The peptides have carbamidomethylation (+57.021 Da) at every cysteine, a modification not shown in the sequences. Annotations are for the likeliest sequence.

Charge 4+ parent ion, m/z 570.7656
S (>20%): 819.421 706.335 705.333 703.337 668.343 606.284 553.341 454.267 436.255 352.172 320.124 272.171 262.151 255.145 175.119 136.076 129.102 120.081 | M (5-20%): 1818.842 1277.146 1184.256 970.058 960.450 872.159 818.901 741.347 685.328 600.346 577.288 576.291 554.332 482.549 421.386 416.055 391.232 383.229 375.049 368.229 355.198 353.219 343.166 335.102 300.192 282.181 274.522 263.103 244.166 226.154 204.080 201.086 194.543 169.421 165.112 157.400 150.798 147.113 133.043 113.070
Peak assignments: 175.119 [y1]; 262.151 [y2]; 606.284 [y6]; 703.337 [y7]; 352.172 [y7(2+)]; 391.232 [b3]; 668.343 [b5]; 960.450 [b7]; 685.328 [y7-H2O]; 343.166 [y7-H2O(2+)]; 355.198 [int. VPGT]; 136.076 [imm. Y]
Call: KYVYNYEAESSSGVPGTADSR
Conf.: 90%
Not ruled out: nothing close
Modifications: none; Intensity explained: 32%; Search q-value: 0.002; Measured neutral mass: 2279.033 Da

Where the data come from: Cleaved with trypsin. Source instrument: Q Exactive.